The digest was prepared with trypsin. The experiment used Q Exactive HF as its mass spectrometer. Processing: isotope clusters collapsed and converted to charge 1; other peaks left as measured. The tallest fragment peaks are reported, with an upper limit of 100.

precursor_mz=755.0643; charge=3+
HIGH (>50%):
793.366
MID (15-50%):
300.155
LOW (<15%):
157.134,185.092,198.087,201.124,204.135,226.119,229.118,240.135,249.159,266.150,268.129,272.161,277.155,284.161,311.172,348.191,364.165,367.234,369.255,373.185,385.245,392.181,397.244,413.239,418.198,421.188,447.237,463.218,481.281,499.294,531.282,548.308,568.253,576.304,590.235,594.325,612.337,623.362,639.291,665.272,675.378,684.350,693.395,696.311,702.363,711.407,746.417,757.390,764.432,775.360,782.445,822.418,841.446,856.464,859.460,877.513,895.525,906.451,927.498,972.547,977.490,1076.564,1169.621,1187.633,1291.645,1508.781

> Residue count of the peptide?
A total of 23 residues.

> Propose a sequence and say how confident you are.
LDALYPSVLGGTVAIPGAFGC[Carbamidomethyl]GK 0.99

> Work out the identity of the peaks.
185.092 internal-PS | 201.124 a2 | 204.135 y2 | 226.119 internal-PGA | 229.118 b2 | 249.159 internal-LY-CO | 266.150 internal-PSV-H2O | 272.161 a3 | 277.155 internal-LY | 284.161 internal-PSV | 300.155 b3 | 348.191 internal-ALY | 364.165 y3 | 373.185 internal-PGAF | 385.245 a4 | 397.244 internal-PSVL | 413.239 b4 | 421.188 y4 | 463.218 internal-DALY | 548.308 a5 | 568.253 y5 | 576.304 b5 | 590.235 internal-PGAFGC[Carbamidomethyl] | 639.291 y6 | 696.311 y7 | 793.366 y8 | 841.446 b8-H2O | 859.460 b8 | 906.451 y9 | 972.547 b9 | 977.490 y10 | 1076.564 y11 | 1169.621 b12-H2O | 1187.633 b12 | 1291.645 y14

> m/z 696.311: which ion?
The peak at m/z 696.311 comes from y7, that is, the last 7 residues (GAFGCGK), charge 1+.